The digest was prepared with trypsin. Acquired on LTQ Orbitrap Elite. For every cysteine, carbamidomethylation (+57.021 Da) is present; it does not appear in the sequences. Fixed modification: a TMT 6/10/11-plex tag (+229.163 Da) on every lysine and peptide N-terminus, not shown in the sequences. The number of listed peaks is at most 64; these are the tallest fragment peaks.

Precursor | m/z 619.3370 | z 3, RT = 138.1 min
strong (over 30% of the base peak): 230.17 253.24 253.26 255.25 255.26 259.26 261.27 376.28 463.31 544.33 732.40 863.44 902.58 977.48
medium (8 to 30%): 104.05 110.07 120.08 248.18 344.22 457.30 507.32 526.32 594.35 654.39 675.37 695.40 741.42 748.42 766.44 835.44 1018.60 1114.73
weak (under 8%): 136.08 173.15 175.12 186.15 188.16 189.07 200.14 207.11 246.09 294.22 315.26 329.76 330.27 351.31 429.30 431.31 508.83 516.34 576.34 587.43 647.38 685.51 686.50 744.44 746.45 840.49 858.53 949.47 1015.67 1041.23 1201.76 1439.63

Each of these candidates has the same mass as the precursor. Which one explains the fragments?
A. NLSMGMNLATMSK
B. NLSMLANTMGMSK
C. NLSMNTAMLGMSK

Option A. Matching b and y ions: 12 for A, 7 for B and 7 for C.

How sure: high, 99%
Matched peaks:
- 732.40: b5
- 230.17: tag ion
- 544.33: b3
- 463.31: y2
- 977.48: b7
- 376.28: y1
- 863.44: b6
- 675.37: b4
- 695.40: y4
- 457.30: b2
- 104.05: Imm-M
- 835.44: a6
- 594.35: y3
- 344.22: b1
- 766.44: y5
- 526.32: b3-H2O
- 748.42: y5-H2O
- 429.30: a2
- 647.38: a4
- 576.34: y3-H2O
- 516.34: a3
Probable co-eluting peptide: KVTDLVSFMK (3+), giving y2 507.32, y3 654.39, b2 686.50, y4 741.42, y5 840.49, b4 902.58, b5 1015.67, b6 1114.73, b7 1201.76